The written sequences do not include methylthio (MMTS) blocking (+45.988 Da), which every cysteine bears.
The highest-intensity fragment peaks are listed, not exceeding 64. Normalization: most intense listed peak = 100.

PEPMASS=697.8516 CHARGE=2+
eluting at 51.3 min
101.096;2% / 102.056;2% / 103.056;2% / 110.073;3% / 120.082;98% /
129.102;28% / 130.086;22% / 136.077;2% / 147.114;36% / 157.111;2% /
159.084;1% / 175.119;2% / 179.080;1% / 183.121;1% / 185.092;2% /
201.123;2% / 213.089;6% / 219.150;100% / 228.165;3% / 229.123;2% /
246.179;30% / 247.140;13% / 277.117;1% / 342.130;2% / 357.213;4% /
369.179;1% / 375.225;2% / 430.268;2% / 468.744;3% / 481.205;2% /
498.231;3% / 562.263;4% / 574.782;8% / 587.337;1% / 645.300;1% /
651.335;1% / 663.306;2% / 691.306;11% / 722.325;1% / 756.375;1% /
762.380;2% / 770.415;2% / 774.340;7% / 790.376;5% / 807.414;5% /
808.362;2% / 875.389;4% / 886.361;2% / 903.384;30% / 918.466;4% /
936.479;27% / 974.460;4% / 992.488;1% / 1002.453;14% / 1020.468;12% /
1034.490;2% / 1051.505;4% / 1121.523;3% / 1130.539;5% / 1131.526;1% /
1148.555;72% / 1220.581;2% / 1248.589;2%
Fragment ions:
  147.114 y1 +K
  246.179 y2 +V
  375.225 y3 +E
  651.335 y5 +FE
  936.479 y7 +ER
  468.744 y7(2+)
  1051.505 y8 +D
  1148.555 y9 +P
  574.782 y9(2+)
  247.140 b2 +FV
  1020.468 b8
  1248.589 b10 +EV
  129.102 y1-H2O
  130.086 y1-NH3
  357.213 y3-H2O
  918.466 y7-H2O
  1034.490 y8-NH3
  1130.539 y9-H2O
  1002.453 b8-H2O
  1131.526 b9-H2O
  219.150 a2
  992.488 a8
  185.092 int PD-CO
  213.089 int PD
  277.117 int FE
  342.130 int PDE
  498.231 int PDER
  562.263 int ERFE
  645.300 int PDERF
  774.340 int PDERFE
  102.056 immonium E
  120.082 immonium F
Possible sequences: {"FVPDERFEEVK": 0.99}
Modifications: none
Theoretical neutral mass: 1393.6878 Da
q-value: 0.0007

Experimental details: Species of origin: Solanum tuberosum. Experimental condition: material: tuber tissue. Cleaved with trypsin. Analysis was carried out on Q Exactive.